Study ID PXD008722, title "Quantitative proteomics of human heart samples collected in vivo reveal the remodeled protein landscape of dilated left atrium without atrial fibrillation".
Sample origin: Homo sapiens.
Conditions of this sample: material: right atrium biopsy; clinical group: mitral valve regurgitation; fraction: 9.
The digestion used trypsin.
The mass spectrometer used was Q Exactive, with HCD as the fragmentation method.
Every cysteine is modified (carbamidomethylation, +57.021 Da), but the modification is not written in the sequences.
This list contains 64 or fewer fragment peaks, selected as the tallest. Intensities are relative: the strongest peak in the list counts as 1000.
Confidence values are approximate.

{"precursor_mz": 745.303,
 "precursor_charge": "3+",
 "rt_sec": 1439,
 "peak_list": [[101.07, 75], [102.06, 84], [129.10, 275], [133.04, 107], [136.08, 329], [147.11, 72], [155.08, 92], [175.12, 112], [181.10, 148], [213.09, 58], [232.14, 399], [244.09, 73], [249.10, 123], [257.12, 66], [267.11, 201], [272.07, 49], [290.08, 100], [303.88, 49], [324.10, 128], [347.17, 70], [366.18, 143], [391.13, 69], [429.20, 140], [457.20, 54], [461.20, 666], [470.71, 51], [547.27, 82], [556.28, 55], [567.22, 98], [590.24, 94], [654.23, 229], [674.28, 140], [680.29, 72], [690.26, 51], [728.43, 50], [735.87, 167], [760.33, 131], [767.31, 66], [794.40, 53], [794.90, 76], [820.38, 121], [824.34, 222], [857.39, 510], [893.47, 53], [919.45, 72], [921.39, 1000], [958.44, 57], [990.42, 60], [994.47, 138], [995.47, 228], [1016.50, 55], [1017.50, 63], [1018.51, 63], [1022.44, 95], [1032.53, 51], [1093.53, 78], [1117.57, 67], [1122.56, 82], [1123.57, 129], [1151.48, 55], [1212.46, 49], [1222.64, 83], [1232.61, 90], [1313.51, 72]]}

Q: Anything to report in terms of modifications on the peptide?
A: Yes. Reportable: oxidation on M15 and deamidation on N16.

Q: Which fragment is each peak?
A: y1 +R 175.12 | y2 +G 232.14 | y3 +N[Deamidated] 347.17 | y5 +CM[Oxidation] 654.23 | y6 +I 767.31 | y7 +G 824.34 | y8 +P 921.39 | y8++ 461.20 | y9 +T 1022.44 | y10 +E 1151.48 | b2 +YC 324.10 | b4 +KD 567.22 | b9 1212.46 | b10 +T 1313.51 | y5-CH4SO 590.24 | y8-CH4SO 857.39 | y8-CH4SO++ 429.20 | y9-CH4SO 958.44 | internal PG 155.08 | internal NE 244.09 | internal EC-H2O 272.07 | internal EC 290.08 | internal CET 391.13 | internal PGICM[Oxidation]N[Deamidated] 690.26 | immonium E 102.06 | immonium C(cam) 133.04 | immonium Y 136.08

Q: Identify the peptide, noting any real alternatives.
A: YCKDINECETPGICM[Oxidation]N[Deamidated]GR [0.99]